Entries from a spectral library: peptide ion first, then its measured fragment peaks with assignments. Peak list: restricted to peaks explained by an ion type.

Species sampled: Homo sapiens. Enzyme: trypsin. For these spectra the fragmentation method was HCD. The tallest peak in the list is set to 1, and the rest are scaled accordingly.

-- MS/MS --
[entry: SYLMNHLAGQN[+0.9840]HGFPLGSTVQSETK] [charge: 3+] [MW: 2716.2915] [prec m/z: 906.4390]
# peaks
110.072/0.15(immonium H) 120.081/0.22(immonium F) 129.103/0.21(y1-H2O) 130.087/0.10(y1-NH3) 136.076/0.10(immonium Y)
147.113/0.15(y1) 223.108/0.26(a2) 248.161/0.19(y2) 251.103/0.28(b2) 364.187/0.23(b3)
464.235/0.10(y4) 573.805/0.17(y11^2+) 592.295/0.10(y5) 684.312/0.29(b12^2+) 712.823/0.41(b13^2+)
744.379/0.09(y14^2+) 746.329/0.10(b6) 777.848/0.08(b14-NH3^2+) 786.357/0.33(b14^2+) 859.415/0.13(b7)
900.436/0.12(p-H2O^3+) 929.954/0.11(y18^2+) 930.450/0.18(b8) 936.465/0.28(y9) 986.499/0.10(y19^2+)
1055.017/0.14(y20^2+) 1115.538/0.11(b10) 1146.602/1.00(y11) 1177.565/0.10(y22^2+) 1293.665/0.10(y12)
1350.695/0.20(y13) 1571.705/0.09(b14)
Confidence: 85%
Not ruled out: SYLMNHLAGQ[+0.9840]NHGFPLGSTVQSETK 15%

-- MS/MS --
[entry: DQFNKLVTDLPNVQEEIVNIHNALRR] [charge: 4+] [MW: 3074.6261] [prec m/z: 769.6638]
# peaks
120.081/0.05(immonium F) 175.118/0.07(y1) 184.108/0.03(int(PN-CO)) 212.102/0.24(int(PN)) 217.081/0.07(int(TD))
227.066/0.05(b2-NH3) 244.092/0.19(b2) 311.171/0.08(int(PNV)) 531.264/0.04(b9^2+) 603.365/0.06(y10^2+)
633.299/0.04(b5) 634.679/0.28(y16^3+) 667.885/0.10(y11^2+) 728.372/0.04(b6-H2O) 732.405/0.22(y12^2+)
746.382/0.13(b6) 787.428/0.06(y13-H2O^2+) 787.924/0.12(y13-NH3^2+) 796.434/0.33(y13^2+) 845.447/0.12(b7)
845.968/0.23(y14^2+) 894.478/0.05(y15-NH3^2+) 902.990/0.22(y15^2+) 943.001/0.15(y16-NH3^2+) 951.516/1.00(y16^2+)
1008.058/0.06(y17^2+) 1061.523/0.20(b9) 1065.568/0.06(y18^2+) 1116.095/0.08(y19^2+) 1156.589/0.03(b10-H2O)
1174.607/0.08(b10)
Confidence: 99%

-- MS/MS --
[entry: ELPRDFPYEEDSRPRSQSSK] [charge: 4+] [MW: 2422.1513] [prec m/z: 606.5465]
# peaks
102.055/0.14(a1) 120.081/0.28(immonium F) 129.102/0.11(y1-H2O) 130.086/0.08(y1-NH3) 136.076/0.08(immonium Y)
147.112/0.07(y1) 215.139/0.68(a2) 225.124/0.07(y4^2+) 243.134/0.08(b2) 344.857/0.14(y9^3+)
516.780/0.40(y9^2+) 555.931/0.16(y14^3+) 574.293/0.10(y10^2+) 593.304/0.17(b5-H2O) 602.042/0.47(p-H2O^4+)
602.293/0.57(p-NH3^4+) 611.315/0.08(b5) 638.815/0.18(y11^2+) 694.332/0.08(y12-H2O^2+) 703.336/0.36(y12^2+)
727.681/1.00(y18^3+) 740.371/0.25(b6-H2O) 758.381/0.21(b6) 784.868/0.30(y13^2+) 833.393/0.23(y14^2+)
Confidence: 99%

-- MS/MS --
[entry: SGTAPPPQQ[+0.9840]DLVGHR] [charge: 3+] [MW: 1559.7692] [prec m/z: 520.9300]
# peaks
145.062/0.04(b2) 175.120/0.03(y1) 228.099/0.15(b3-H2O) 246.110/0.12(b3) 299.137/0.25(b4-H2O)
317.147/0.05(b4) 369.201/0.08(y3) 468.270/0.06(y4) 514.931/0.10(p-H2O^3+) 525.774/0.06(y9^2+)
574.300/0.29(y10^2+) 581.354/0.03(y5) 622.828/1.00(y11^2+) 658.343/0.07(y12^2+) 664.302/0.03(int(PPPQQ[+0.9840]D))
825.428/0.04(y7) 1050.549/0.05(y9) 1147.600/0.03(y10)
Confidence: 85%